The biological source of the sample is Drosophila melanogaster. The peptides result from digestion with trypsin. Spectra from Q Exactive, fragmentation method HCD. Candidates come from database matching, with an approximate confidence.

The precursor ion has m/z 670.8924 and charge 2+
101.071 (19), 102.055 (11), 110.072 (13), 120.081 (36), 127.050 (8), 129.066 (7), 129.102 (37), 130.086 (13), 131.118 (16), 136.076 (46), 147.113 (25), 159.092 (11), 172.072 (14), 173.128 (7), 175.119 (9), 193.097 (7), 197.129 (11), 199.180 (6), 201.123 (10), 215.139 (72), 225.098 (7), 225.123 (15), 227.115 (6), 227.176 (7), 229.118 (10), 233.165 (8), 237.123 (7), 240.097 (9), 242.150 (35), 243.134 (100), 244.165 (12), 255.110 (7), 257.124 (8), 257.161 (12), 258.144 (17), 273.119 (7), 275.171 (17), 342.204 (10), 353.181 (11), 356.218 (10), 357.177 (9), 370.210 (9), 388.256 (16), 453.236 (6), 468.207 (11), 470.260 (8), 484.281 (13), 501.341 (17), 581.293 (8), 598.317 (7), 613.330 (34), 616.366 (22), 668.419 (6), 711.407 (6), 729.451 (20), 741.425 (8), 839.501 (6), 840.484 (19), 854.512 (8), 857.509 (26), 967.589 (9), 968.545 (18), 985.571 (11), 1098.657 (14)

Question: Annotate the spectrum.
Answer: y1 +K at 147.113, y2 +Q at 275.171, y3 +L at 388.256, y4 +L at 501.341, y5 +D at 616.366, y6 +L at 729.451, y7 +Q at 857.509, y8 +Q at 985.571, y9 +L at 1098.657, b2 +IE at 243.134, b3 +L at 356.218, b4 +Q at 484.281, y1-H2O at 129.102, y1-NH3 at 130.086, y2-H2O at 257.161, y2-NH3 at 258.144, y7-H2O at 839.501, y7-NH3 at 840.484, y8-NH3 at 968.545, b2-H2O at 225.123, a2 at 215.139, int LL-CO at 199.180, int LD-CO at 201.123, int LL at 227.176, int LD at 229.118, int LQ at 242.150, int QQ at 257.124, int LDL at 342.204, int QLD at 357.177, int LQQ at 370.210, int QLDL at 470.260, immonium Q at 101.071, immonium E at 102.055

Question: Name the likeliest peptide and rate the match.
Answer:
1. IELQQLDLLQK (99%)